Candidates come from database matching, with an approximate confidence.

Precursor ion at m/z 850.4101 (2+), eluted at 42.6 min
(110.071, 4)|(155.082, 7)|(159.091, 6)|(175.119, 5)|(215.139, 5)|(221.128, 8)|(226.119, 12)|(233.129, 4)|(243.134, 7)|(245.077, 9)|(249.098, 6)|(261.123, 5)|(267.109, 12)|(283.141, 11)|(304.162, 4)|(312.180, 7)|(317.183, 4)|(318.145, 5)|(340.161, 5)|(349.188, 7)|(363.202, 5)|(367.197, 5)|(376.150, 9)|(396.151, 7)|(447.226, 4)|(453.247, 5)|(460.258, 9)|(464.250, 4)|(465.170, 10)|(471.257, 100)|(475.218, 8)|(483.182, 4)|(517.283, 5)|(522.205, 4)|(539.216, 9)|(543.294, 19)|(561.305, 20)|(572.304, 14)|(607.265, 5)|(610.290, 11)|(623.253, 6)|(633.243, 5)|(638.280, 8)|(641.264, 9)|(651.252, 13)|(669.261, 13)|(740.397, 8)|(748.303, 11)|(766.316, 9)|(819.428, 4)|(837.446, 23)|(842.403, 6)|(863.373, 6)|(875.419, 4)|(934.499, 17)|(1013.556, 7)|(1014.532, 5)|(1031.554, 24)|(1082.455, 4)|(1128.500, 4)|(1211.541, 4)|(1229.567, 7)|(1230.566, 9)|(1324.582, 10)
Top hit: EHESWPPPPATPGAGGL
Confidence: almost certain
PTMs: none
Chemical formula: C77H110N20O24
Precursor mass error: +3.2 ppm
Share of listed intensity explained: 67%
Bonds covered: 10 of 16
From protein: N-acetylglucosamine-1-phosphodiester alpha-N-acetylglucosaminidase (NAGPA, Q9UK23)
Position in protein: 60-76
Species: Homo sapiens
Observed mass: 1698.806 Da
Order not fixed by the main ion series: E1-H2, P9-A10, P12-G13, A14-L17
Peak assignments: y4 = 317.18; y6 = 471.26; y7 = 572.30; y9 = 740.40; y10 = 837.45; y11 = 934.50; y12 = 1031.55; b2 = 267.11; b3 = 396.15; b4 = 483.18; b5 = 669.26; b6 = 766.32; b7 = 863.37; b10 = 1128.50; b11 = 1229.57; y10-H2O = 819.43; b2-H2O = 249.10; b4-H2O = 465.17; b5-H2O = 651.25; b6-H2O = 748.30; b11-H2O = 1211.54; a5 = 641.26; internal PG = 155.08; internal PGA = 226.12; internal PGAG = 283.14; internal PGAGG = 340.16; internal PPPA = 363.20; internal PPAT = 367.20; internal PPPPA = 460.26; internal PPPAT = 464.25; internal PPPPAT = 561.31; immonium H = 110.07; immonium W = 159.09; b11 isotope = 1230.57

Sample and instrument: Sample source (organism): Homo sapiens. Fragmented by HCD.